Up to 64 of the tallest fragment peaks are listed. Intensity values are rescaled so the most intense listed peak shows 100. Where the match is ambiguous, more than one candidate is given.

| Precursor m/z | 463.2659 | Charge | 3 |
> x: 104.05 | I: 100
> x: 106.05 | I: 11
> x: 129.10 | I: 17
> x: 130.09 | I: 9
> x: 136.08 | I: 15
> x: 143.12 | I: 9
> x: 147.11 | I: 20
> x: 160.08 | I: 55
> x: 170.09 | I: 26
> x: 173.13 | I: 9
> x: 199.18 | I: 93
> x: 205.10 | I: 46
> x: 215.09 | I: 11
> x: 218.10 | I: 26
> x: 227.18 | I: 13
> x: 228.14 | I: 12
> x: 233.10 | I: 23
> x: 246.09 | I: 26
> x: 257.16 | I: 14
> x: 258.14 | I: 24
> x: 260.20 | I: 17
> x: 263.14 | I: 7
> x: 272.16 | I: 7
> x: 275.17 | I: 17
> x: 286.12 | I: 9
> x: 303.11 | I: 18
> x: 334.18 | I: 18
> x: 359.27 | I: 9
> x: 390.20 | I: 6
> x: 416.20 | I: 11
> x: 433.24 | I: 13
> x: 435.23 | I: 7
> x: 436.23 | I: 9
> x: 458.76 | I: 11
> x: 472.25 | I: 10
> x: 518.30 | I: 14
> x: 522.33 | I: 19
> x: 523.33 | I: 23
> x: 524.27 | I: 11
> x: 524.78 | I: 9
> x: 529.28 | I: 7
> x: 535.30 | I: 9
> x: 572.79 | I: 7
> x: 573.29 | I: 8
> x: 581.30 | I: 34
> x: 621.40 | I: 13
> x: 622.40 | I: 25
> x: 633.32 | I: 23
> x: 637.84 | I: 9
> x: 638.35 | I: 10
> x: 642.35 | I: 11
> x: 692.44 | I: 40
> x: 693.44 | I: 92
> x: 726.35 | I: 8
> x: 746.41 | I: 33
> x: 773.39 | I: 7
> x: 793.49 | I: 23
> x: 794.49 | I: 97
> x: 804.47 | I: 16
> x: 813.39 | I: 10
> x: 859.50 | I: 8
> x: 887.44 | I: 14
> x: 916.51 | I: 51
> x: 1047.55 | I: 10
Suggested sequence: LINMGLIDKDQK (prob. 0.90)
Error: +15.7 ppm; Matched intensity: 41%; Bond coverage: 11 of 11; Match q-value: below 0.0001; Protein: Threonine synthase (thrC, Q6M0Y3); Position in protein: 354-365; Organism: Methanococcus maripaludis; Measured neutral mass: 1386.776 Da; Residues the ladder does not order: none
Explained peaks:
m/z 147.11: y1
m/z 275.17: y2
m/z 390.20: y3
m/z 518.30: y4
m/z 633.32: y5
m/z 746.41: y6
m/z 859.50: y7
m/z 916.51: y8
m/z 458.76: y8 2+
m/z 1047.55: y9
m/z 581.30: y10 2+
m/z 637.84: y11 2+
m/z 227.18: b2
m/z 529.28: b5
m/z 129.10: y1-H2O
m/z 130.09: y1-NH3
m/z 257.16: y2-H2O
m/z 258.14: y2-NH3
m/z 572.79: y10-NH3 2+
m/z 199.18: a2
m/z 303.11: NMG internal
m/z 416.20: INMG internal
m/z 104.05: imm. M
m/z 573.29: y10-NH3 2+ 13C
m/z 638.35: y11 2+ 13C
Probable co-eluting peptide: MTAVYVLK, charge 2, m/z 462.77; its peaks: b2 233.10, y2 260.20, y3 359.27, y4 522.33, y5 621.40, y6 692.44, y7 793.49

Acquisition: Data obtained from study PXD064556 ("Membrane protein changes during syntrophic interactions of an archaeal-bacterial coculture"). The study covers Nitratidesulfovibrio vulgaris str. Hildenborough and Methanococcus maripaludis S2. Conditions of this sample: treatment: monoculture; material: whole cells; medium: CCMA medium, anaerobic, 37 °C; time: stationary phase. Protein cleavage by trypsin. The spectra come from Orbitrap Exploris 480, and fragmentation was by HCD.